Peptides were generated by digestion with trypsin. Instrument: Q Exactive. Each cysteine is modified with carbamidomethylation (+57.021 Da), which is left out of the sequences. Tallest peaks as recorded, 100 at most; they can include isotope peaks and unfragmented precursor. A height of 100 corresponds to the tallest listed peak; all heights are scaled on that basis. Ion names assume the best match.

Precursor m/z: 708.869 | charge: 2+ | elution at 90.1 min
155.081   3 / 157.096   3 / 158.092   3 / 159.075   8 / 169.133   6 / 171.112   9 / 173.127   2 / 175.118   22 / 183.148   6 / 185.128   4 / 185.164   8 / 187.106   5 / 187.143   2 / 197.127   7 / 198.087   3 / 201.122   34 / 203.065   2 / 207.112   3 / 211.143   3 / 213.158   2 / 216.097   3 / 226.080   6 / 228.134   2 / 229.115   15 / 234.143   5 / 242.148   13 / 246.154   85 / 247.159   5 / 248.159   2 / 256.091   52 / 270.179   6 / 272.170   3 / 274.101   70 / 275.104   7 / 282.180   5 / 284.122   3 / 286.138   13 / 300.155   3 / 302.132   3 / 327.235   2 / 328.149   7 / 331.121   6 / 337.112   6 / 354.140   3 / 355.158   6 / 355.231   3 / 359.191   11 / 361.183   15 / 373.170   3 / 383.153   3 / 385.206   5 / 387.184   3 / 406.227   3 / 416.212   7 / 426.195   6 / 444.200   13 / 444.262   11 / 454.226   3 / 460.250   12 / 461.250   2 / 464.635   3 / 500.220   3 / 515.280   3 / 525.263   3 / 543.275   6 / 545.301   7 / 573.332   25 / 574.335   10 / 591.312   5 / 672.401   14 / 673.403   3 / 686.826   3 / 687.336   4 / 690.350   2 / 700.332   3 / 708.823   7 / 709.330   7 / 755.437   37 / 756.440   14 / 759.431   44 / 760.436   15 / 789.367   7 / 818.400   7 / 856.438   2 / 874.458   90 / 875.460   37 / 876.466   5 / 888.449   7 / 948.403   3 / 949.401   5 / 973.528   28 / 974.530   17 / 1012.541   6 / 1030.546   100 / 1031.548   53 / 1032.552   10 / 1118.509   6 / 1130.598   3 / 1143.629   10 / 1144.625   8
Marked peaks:
157.10	int GV
158.09	y1-NH3
159.08	b2
171.11	int LG
175.12	y1
185.16	int VI-CO
187.11	int SV
201.12	int DL-CO
203.07	int SD
213.16	int VI
229.12	int DL
246.15	y2
247.16	y2 13C
256.09	b3-H2O
270.18	int LGV
274.10	b3
275.10	b3 13C
284.12	int VDS-H2O
286.14	int DLG
302.13	int VDS
359.19	a4
361.18	y3
373.17	int SDLG
385.21	int DLGV
387.18	b4
426.20	b5-H2O
460.25	y4
461.25	y4 13C
515.28	a6
525.26	b6-H2O
543.28	b6
573.33	y5
574.34	y5 13C
672.40	y6
673.40	y6 13C
759.43	y7
760.44	y7 13C
874.46	y8
875.46	y8 13C
876.47	y8 13C2
973.53	y9
974.53	y9 13C
1012.54	y10-H2O
1030.55	y10
1031.55	y10 13C
1032.55	y10 13C2
1143.63	y11
1144.63	y11 13C
Putative peptide: ASDLGVDSVIVDAR
Conf.: very strong, 99%
Lower-ranked matches: none close
Matched intensity: 76% | Backbone bonds with an ion: 12 of 13 | Measured neutral mass: 1415.723 Da